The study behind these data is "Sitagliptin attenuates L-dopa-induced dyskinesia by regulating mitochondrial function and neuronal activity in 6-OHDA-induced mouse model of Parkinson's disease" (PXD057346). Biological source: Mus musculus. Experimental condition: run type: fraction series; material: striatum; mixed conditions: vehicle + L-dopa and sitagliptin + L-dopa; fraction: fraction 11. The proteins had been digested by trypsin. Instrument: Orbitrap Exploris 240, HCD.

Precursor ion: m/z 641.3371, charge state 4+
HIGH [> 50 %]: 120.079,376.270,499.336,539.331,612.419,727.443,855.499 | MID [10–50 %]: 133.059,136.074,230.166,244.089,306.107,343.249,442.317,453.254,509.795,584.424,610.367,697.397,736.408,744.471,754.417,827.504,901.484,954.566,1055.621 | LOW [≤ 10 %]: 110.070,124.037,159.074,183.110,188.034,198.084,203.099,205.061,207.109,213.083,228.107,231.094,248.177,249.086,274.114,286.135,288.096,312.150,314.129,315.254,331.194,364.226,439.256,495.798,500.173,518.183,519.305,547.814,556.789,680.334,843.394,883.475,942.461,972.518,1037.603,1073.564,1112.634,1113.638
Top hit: [TMT6plex]-IVGLDQVTGM[Oxidation]TETAFGSAYK[TMT6plex]
Probability: 99%
Other possibilities: none close
Elemental formula: C108[13C]8H186N24[15N]2O36S | Monoisotopic mass: 2561.3453 Da | Backbone bonds with an ion: 17 of 19 | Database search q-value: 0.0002 | Taxon: Mus musculus | Measured neutral mass: 2561.319 Da | Order not fixed by the main ion series: M10-E12
Peak labels: 376.270 y1; 539.331 y2; 610.367 y3; 697.397 y4; 754.417 y5; 901.484 y6; 972.518 y7; 1073.564 y8; 343.249 b1; 442.317 b2; 499.336 b3; 612.419 b4; 727.443 b5; 855.499 b6; 954.566 b7; 1055.621 b8; 1112.634 b9; 736.408 y5-H2O; 883.475 y6-H2O; 1037.603 b8-H2O; 315.254 a1; 584.424 a4; 827.504 a6; 159.074 internal TG; 203.099 internal TE-CO; 205.061 internal GM[Oxidation]; 213.083 internal TE-H2O; 231.094 internal TE; 244.089 internal DQ; 249.086 internal M[Oxidation]T; 286.135 internal GLD; 288.096 internal TGM[Oxidation]-H2O; 306.107 internal TGM[Oxidation]; 120.079 immonium F; 136.074 immonium Y; 230.166 tag ion; 1113.638 b9 isotope